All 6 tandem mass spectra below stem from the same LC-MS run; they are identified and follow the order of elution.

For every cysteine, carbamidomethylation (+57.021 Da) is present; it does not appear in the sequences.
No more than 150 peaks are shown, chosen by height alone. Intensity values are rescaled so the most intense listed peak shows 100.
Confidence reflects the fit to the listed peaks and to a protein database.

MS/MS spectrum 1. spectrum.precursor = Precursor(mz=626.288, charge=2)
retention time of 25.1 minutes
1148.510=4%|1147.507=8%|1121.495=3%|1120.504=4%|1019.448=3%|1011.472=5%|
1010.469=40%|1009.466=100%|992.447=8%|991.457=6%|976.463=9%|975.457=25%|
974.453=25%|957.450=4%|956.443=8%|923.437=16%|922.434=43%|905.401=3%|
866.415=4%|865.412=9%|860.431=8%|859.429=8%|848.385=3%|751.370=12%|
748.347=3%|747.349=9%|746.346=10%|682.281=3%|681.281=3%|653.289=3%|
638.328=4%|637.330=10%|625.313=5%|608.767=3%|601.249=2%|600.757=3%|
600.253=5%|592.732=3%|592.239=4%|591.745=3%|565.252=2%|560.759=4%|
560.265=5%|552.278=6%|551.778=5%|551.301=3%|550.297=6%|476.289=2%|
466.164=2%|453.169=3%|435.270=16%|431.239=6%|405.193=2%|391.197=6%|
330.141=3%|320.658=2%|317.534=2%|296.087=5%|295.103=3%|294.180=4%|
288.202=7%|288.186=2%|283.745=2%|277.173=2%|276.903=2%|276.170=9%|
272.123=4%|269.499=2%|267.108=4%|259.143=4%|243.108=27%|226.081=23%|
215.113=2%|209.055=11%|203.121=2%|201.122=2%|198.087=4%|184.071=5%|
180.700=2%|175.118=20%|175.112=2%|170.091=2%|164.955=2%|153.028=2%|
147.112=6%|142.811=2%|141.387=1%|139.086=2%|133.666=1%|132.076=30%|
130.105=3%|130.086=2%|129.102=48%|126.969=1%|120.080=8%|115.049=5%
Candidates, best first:
#1 NQSGNNSDFIR (prob. 99%)
Modified residues: none
Theoretical neutral mass: 1250.5640 Da
Backbone bonds with an ion: 9 of 10
Interpreted peaks: 120.080 Imm-F, 175.118 y1, 215.113 a2, 226.081 b2-NH3, 243.108 b2, 288.202 y2, 330.141 b3, 435.270 y3, 550.297 y4, 551.301 y4 isotope, 560.265 y10-H2O(2+), 637.330 y5, 638.328 y5 isotope, 751.370 y6, 848.385 y7-NH3, 865.412 y7, 866.415 y7 isotope, 905.401 y8-NH3, 922.434 y8, 923.437 y8 isotope, 991.457 y9-H2O, 992.447 y9-NH3, 1009.466 y9, 1010.469 y9 isotope, 1011.472 y9 2nd isotope, 1120.504 y10-NH3
Another precursor seems to contribute: FKDLGEEHFK (2+, m/z 625.31): 147.112 y1, 276.170 b2, 294.180 y2, 391.197 b3, 431.239 y3, 746.346 y6, 859.429 y7, 956.443 b8, 974.453 y8

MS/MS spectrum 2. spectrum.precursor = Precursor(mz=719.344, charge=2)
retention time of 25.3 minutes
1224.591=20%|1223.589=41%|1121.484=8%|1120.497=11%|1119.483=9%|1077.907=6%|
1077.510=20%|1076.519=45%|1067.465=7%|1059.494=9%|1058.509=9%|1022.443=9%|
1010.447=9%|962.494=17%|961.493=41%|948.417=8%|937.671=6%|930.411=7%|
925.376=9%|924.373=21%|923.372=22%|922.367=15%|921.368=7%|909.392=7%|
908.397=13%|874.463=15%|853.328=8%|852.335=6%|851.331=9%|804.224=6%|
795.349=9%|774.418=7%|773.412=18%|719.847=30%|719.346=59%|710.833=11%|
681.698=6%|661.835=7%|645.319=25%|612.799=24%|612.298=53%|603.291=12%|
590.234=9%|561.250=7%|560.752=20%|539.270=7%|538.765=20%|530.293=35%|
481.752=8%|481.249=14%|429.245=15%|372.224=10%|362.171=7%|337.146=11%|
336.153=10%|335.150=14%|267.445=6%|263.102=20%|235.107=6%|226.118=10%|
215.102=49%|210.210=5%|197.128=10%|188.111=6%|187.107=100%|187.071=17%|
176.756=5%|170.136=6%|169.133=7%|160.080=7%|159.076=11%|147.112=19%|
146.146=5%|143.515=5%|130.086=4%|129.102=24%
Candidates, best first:
#1 DVFDSTKDTGPQK (prob. 99%)
Modified residues: none
Theoretical neutral mass: 1436.6783 Da
Backbone bonds with an ion: 11 of 12
Interpreted peaks: 129.102 y1-H2O, 130.086 y1-NH3, 147.112 y1, 159.076 TG internal, 187.107 a2, 188.111 a2 isotope, 215.102 b2, 226.118 PQ internal, 235.107 FD-CO internal, 263.102 FD internal, 362.171 b3, 372.224 y3, 429.245 y4, 481.249 y9(2+), 481.752 y9(2+) isotope, 530.293 y5, 538.765 y10(2+), 539.270 y10(2+) isotope, 603.291 y11-H2O(2+), 612.298 y11(2+), 612.799 y11(2+) isotope, 645.319 y6, 661.835 y12(2+), 710.833 precursor-NH3(2+), 719.346 precursor(2+), 719.847 precursor(2+) isotope, 773.412 y7, 774.418 y7 isotope, 874.463 y8, 908.397 b8, 961.493 y9, 962.494 y9 isotope, 1058.509 y10-H2O, 1059.494 y10-NH3, 1076.519 y10, 1223.589 y11, 1224.591 y11 isotope

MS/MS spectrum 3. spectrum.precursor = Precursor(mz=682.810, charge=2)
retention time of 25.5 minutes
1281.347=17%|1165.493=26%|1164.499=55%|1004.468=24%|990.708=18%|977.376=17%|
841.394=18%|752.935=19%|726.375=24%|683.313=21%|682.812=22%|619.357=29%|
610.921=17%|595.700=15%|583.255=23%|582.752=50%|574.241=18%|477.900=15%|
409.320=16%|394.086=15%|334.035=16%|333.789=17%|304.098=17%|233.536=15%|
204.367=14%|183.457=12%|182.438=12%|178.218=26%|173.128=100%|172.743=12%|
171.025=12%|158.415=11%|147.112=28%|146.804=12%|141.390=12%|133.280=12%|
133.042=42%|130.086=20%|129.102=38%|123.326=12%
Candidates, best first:
#1 SICYDHEALEK (prob. 99%)
Modified residues: only the fixed ones
Theoretical neutral mass: 1363.6078 Da
Backbone bonds with an ion: 5 of 10
Interpreted peaks: 129.102 y1-H2O, 130.086 y1-NH3, 133.042 Imm-C(cam), 147.112 y1, 173.128 a2, 574.241 y9-NH3(2+), 582.752 y9(2+), 583.255 y9(2+) isotope, 682.812 precursor(2+), 683.313 precursor(2+) isotope, 726.375 y6, 841.394 y7, 1004.468 y8, 1164.499 y9, 1165.493 y9 isotope

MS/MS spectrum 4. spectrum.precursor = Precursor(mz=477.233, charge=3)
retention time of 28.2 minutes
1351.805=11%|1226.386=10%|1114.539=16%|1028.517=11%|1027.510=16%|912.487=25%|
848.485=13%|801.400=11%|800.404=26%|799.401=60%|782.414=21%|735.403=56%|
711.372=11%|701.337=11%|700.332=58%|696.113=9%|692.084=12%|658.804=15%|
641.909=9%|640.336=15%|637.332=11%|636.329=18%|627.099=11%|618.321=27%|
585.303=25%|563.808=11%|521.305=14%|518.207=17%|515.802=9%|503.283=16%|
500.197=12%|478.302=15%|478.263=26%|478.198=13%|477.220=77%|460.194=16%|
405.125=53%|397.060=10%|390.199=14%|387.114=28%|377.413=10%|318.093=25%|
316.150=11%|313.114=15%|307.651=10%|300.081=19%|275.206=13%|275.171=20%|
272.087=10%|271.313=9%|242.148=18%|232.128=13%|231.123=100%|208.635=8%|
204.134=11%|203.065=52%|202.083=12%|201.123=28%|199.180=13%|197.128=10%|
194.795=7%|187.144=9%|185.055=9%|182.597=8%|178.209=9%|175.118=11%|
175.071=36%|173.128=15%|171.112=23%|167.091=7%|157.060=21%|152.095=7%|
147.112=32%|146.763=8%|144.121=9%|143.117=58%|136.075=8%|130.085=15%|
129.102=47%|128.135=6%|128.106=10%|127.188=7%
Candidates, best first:
#1 ISDSDIVDYM[Oxidation]KK (prob. 99%)
Modified residues: oxidation on M10
Theoretical neutral mass: 1428.6806 Da
Backbone bonds with an ion: 10 of 11
Interpreted peaks: 129.102 y1-H2O, 130.085 y1-NH3, 136.075 Imm-Y, 147.112 y1, 173.128 a2, 201.123 b2, 275.206 y2, 300.081 DSD-H2O internal, 316.150 b3, 318.093 DSD internal, 405.125 SDSD internal, 500.197 b5-H2O, 518.207 b5, 521.305 y4-CH4SO, 585.303 y4, 636.329 y5-CH4SO, 637.332 y5-CH4SO isotope, 658.804 y11(2+), 700.332 y5, 701.337 y5 isotope, 735.403 y6-CH4SO, 799.401 y6, 800.404 y6 isotope, 801.400 y6 2nd isotope, 848.485 y7-CH4SO, 912.487 y7, 1027.510 y8, 1028.517 y8 isotope, 1114.539 y9

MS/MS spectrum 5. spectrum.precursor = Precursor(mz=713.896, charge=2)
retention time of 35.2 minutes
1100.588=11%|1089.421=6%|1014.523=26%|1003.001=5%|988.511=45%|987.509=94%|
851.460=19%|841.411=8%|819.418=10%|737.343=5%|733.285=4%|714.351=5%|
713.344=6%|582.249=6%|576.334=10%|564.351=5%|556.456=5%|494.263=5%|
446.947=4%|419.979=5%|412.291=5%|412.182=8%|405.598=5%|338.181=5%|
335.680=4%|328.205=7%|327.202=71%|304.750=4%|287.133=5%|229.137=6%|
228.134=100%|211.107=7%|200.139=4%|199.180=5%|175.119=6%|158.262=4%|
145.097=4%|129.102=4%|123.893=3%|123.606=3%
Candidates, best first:
#1 LNVIPAGADTSIQK (prob. 90%)
Modified residues: none
Theoretical neutral mass: 1425.7827 Da
Backbone bonds with an ion: 5 of 13
Interpreted peaks: 129.102 y1-H2O, 200.139 a2, 211.107 b2-NH3, 228.134 b2, 229.137 b2 isotope, 327.202 b3, 328.205 b3 isotope, 412.182 PAGAD internal, 576.334 y5, 819.418 y8, 851.460 b9, 987.509 y10, 988.511 y10 isotope, 1100.588 y11

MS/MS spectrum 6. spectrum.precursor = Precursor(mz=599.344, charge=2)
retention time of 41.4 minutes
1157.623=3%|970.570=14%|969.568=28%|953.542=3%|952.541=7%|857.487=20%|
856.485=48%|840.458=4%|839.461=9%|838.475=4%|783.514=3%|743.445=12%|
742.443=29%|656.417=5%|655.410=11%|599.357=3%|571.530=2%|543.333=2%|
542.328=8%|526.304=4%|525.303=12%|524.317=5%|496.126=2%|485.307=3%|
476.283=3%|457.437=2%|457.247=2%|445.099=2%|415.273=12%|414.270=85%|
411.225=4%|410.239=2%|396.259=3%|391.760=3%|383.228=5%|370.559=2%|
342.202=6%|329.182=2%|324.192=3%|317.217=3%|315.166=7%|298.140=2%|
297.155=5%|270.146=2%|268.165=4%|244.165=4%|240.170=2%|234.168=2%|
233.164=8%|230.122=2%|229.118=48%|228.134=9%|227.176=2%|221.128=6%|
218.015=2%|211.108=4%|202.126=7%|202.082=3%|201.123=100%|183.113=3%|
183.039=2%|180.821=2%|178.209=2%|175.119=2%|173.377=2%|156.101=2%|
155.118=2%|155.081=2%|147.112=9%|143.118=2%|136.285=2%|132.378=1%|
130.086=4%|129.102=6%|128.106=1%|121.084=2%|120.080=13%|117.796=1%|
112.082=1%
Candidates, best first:
#1 DILNSIQPGIK (prob. 99%)
Modified residues: none
Theoretical neutral mass: 1196.6765 Da
Backbone bonds with an ion: 8 of 10
Interpreted peaks: 129.102 y1-H2O, 130.086 y1-NH3, 147.112 y1, 155.081 PG internal, 201.123 a2, 202.082 NS internal, 202.126 a2 isotope, 211.108 b2-H2O, 227.176 IL internal, 228.134 LN internal, 229.118 b2, 230.122 b2 isotope, 268.165 PGI internal, 297.155 LNS-H2O internal, 315.166 LNS internal, 317.217 y3, 324.192 b3-H2O, 329.182 SIQ internal, 342.202 b3, 396.259 y4-H2O, 414.270 y4, 415.273 y4 isotope, 476.283 y9-H2O(2+), 525.303 y5-NH3, 526.304 y5-NH3 isotope, 542.328 y5, 543.333 y5 isotope, 655.410 y6, 656.417 y6 isotope, 742.443 y7, 743.445 y7 isotope, 838.475 y8-H2O, 839.461 y8-NH3, 840.458 y8-NH3 isotope, 856.485 y8, 857.487 y8 isotope, 952.541 y9-NH3, 953.542 y9-NH3 isotope, 969.568 y9, 970.570 y9 isotope

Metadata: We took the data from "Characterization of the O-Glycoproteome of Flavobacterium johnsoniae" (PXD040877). Species: Flavobacterium johnsoniae UW101. Peptides were generated by digestion with trypsin. What were the spectra measured on? Orbitrap Fusion Lumos.